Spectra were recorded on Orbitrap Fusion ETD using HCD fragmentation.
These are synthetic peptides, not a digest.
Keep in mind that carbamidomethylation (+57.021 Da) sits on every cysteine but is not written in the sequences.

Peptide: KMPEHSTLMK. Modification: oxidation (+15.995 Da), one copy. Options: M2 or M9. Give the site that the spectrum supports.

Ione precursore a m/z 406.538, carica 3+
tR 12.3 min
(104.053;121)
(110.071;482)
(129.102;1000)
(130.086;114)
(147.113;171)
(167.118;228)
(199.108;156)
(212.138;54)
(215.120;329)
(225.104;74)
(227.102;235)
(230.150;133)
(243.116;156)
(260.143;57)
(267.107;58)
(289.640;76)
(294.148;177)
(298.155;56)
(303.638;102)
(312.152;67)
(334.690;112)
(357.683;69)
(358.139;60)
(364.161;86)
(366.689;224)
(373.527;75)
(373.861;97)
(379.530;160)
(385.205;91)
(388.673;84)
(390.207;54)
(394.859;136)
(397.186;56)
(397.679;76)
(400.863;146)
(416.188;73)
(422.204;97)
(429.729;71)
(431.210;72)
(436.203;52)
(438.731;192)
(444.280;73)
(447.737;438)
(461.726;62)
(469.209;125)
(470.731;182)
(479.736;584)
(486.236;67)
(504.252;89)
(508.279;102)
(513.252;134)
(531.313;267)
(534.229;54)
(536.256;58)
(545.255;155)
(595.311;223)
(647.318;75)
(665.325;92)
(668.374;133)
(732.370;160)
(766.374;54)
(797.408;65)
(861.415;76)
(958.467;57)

M9 is the modified position, so the peptide reads KMPEHSTLM(ox)K. The modification must be on M9, not on M2, to fit y6++ at 366.689, y8++ at 479.736 and y5 at 595.311.

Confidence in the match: 99%
Fragment annotation: imm(M) = 104.05, imm(H) = 110.07, y1-H2O = 129.10, y1-NH3 = 130.09, y1 = 147.11, int PE-CO = 199.11, int PE = 227.10, y2-CH4SO = 230.15, b2-NH3 = 243.12, b2 = 260.14, int EH = 267.11, y2 = 294.15, b5-NH3++ = 303.64, b5++ = 312.15, y6-CH4SO++ = 334.69, y6-H2O++ = 357.68, int MPE = 358.14, int PEH = 364.16, y6++ = 366.69, p-CH4SO+++ = 385.21, y3-NH3 = 390.21, b7-H2O++ = 397.19, b7-NH3++ = 397.68, p-NH3+++ = 400.86, y7-H2O++ = 422.20, y7++ = 431.21, y4-CH4SO = 444.28, y8-CH4SO++ = 447.74, b4-NH3 = 469.21, y8-H2O++ = 470.73, y8++ = 479.74, b4 = 486.24, y4 = 508.28, y9-CH4SO++ = 513.25, y5-CH4SO = 531.31, b9++ = 536.26, y9++ = 545.26, y5 = 595.31, int PEHSTL = 665.33, y6-CH4SO = 668.37, y6 = 732.37, y7-CH4SO = 797.41, y7 = 861.42, y8 = 958.47